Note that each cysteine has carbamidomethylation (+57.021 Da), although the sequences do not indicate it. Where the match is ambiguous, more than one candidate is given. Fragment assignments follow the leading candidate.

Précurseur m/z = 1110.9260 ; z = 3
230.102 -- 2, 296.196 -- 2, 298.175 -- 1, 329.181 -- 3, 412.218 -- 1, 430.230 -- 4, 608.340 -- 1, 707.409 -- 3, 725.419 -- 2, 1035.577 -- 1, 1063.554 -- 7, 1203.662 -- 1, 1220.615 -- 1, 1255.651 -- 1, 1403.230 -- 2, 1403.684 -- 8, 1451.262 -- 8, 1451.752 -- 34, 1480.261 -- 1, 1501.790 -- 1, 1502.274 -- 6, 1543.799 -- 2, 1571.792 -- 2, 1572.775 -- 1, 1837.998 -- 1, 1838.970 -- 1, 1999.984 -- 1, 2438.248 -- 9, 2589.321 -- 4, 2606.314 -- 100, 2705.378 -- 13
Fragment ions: int. PVV = 296.196, int. TPV = 298.175, b3 = 329.181, b4-H2O = 412.218, b4 = 430.230, b6-H2O = 608.340, b7-H2O = 707.409, b7 = 725.419, y9 = 1063.554, y12 = 1403.684, y27++ = 1451.262, y28++ = 1501.790, y14 = 1571.792, y18 = 1999.984, y22 = 2438.248, y24-NH3 = 2589.321, y24 = 2606.314, y25 = 2705.378
Proposed peptide: SLQTPVVPAPGQRPIFAPAPQDYNIQLAGER, 0.90
Matched intensity: 76%
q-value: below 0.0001
Source protein: K Homology domain-containing protein (SMACR_06322, A0A8S9A2Y0)
Location: 335-365
Organism: Sordaria macrospora
Order not shown by the fragments: S1-Q3, P5-V6, P8-A9, P10-R13, P14-A17, P18-A19, P20-D22, Y23-R31

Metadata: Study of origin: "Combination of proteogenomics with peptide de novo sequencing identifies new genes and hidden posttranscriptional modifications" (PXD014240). Taxon: Sordaria macrospora. Recorded for this sample: strain: R19027 (wild type); genotype: wild type; genome: PRJNA391581; material: mycelium; time: 7 days; medium: BMM liquid medium; method: trypsin digestion, pH 8. Digestion: trypsin.